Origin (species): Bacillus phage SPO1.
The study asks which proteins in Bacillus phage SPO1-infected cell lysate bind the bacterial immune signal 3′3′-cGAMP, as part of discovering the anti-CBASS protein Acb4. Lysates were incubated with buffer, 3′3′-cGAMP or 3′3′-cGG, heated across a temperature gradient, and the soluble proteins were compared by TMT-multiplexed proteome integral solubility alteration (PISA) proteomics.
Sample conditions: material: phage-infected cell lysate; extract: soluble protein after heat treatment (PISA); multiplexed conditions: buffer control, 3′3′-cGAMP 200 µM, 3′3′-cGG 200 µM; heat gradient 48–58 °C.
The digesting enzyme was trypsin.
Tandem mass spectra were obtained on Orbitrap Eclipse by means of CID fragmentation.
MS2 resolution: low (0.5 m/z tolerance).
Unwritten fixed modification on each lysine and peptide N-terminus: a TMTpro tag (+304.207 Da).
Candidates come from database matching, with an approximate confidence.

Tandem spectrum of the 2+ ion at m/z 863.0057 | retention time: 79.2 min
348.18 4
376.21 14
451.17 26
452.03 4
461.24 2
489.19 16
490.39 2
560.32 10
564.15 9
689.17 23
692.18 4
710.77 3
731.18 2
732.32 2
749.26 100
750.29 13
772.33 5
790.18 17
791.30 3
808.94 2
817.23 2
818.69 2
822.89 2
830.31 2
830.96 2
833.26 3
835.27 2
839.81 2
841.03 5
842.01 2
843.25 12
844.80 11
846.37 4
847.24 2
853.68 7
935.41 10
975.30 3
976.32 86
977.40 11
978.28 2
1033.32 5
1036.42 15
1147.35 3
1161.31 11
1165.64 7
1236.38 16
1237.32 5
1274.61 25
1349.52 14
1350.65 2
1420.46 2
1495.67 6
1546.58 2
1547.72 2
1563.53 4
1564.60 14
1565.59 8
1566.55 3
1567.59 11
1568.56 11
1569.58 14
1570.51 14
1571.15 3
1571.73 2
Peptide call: AIAETAN[+0.9840]GQIK, confident, 99%
PTMs: deamidation on N7
Calculated monoisotopic mass: 1723.9965 Da
Error: +0.2 ppm
Matched intensity: 76%
Residues whose order the peaks leave open: A6-N7
Ion assignments:
348.18  a1+
376.21  b1+
451.17  y1+
452.03  y1+ isotope
461.24  a2+
489.19  b2+
560.32  b3+
564.15  y2+
689.17  b4+
692.18  y3+
731.18  y4-H2O+
749.26  y4+
750.29  y4+ isotope
772.33  b5-H2O+
790.18  b5+
791.30  b5+ isotope
833.26  a6+
843.25  b6-H2O+
846.37  y5-H2O+
935.41  y6+
976.32  b7+
977.40  b7+ isotope
1033.32  b8+
1036.42  y7+
1147.35  y8-H2O+
1161.31  b9+
1165.64  y8+
1236.38  y9+
1237.32  y9+ isotope
1274.61  b10+
1349.52  y10+
1350.65  y10+ isotope